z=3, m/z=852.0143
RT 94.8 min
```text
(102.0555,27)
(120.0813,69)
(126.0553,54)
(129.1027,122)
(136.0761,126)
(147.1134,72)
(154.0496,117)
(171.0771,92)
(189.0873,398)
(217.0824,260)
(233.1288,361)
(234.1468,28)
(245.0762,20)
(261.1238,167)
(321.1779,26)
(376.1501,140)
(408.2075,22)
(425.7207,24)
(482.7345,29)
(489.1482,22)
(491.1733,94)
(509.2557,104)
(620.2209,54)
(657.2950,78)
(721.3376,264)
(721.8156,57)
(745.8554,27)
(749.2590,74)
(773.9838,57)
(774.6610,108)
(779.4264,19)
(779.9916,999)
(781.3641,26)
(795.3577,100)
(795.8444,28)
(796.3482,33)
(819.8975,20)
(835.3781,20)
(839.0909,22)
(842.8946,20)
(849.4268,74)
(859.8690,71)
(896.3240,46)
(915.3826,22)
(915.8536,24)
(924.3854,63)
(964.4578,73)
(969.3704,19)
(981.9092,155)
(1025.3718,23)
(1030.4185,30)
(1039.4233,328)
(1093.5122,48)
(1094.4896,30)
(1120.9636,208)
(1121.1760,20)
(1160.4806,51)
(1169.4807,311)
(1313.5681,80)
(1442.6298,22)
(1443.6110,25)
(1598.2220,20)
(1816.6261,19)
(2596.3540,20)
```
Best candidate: SEPYDDEEFEGYEDKPDTSSSK
Assignment confidence: 99%
Other candidates: none
Mods: none
Elemental formula: C108H152N24O48
Theoretical neutral mass: 2553.0191 Da
Mass error: +0.8 ppm
Explained intensity: 84%
Cleavages seen: 18 of 21
Protein: PAT complex subunit CCDC47 (CCDC47, Q96A33)
Location: 94-115
Organism: Homo sapiens
Measured neutral mass: 2553.021 Da
Residues whose order the peaks leave open: S1-E2, G11-Y12, P16-D17
Peaks accounted for: 147.1134 [y1], 234.1468 [y2], 321.1779 [y3], 408.2075 [y4], 509.2557 [y5], 721.3376 [y7], 849.4268 [y8], 964.4578 [y9], 482.7345 [y9^2+], 1093.5122 [y10], 1313.5681 [y12], 657.2950 [y12^2+], 1442.6298 [y13], 721.8156 [y13^2+], 795.3577 [y14^2+], 859.8690 [y15^2+], 924.3854 [y16^2+], 981.9092 [y17^2+], 1039.4233 [y18^2+], 1120.9636 [y19^2+], 1169.4807 [y20^2+], 779.9916 [y20^3+], 217.0824 [b2], 129.1027 [y1-18], 915.3826 [y16-18^2+], 1030.4185 [y18-18^2+], 1160.4806 [y20-18^2+], 189.0873 [a2], 233.1288 [int PY-28], 245.0762 [int DE], 261.1238 [int PY], 376.1501 [int PYD], 489.1482 [int DDEE], 620.2209 [int PYDDE], 749.2590 [int PYDDEE], 102.0555 [imm. E], 120.0813 [imm. F], 136.0761 [imm. Y]

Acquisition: Sample: Homo sapiens. Conditions of this sample: method: Q Exactive, LC-MS/MS. Ions fragmented via HCD.